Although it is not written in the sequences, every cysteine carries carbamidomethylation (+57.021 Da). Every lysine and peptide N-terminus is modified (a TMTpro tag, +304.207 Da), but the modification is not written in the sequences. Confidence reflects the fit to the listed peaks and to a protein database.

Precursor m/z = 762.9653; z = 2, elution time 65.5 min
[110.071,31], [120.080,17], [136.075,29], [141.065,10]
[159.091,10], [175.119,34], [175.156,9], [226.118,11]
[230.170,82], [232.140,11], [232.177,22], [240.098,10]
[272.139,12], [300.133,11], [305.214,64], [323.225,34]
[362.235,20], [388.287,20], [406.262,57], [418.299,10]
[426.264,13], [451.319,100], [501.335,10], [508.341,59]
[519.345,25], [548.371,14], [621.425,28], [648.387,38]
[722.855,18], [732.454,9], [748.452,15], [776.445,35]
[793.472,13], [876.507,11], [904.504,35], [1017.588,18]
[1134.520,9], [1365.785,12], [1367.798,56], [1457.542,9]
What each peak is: 451.319 [y1], 508.341 [y2], 621.425 [y3], 406.262 [b1], 519.345 [b2], 648.387 [b3], 776.445 [b4], 904.504 [b5], 1017.588 [b6], 732.454 [y4-17], 501.335 [b2-18], 748.452 [a4], 876.507 [a5], 305.214 [whole tag]
Top hit: TIEQQIGK
Certainty: 99%
PTMs: only the fixed ones
Chemical formula: C55[13C]14H119N13[15N]4O20
Theoretical neutral mass: 1523.9168 Da
Intensity explained: 49%
Bonds covered: 7 of 7
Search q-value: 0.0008
Taxon: Mus musculus
Stretches of unproven order: none

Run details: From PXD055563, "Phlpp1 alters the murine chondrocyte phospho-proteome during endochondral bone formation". The sample originates from Mus musculus. Sample details: material: chondrocytes; extract: total protein (unenriched); fraction: 05. The peptides come from proteins digested with trypsin. The mass spectrometer used for acquisition was Orbitrap Fusion Lumos.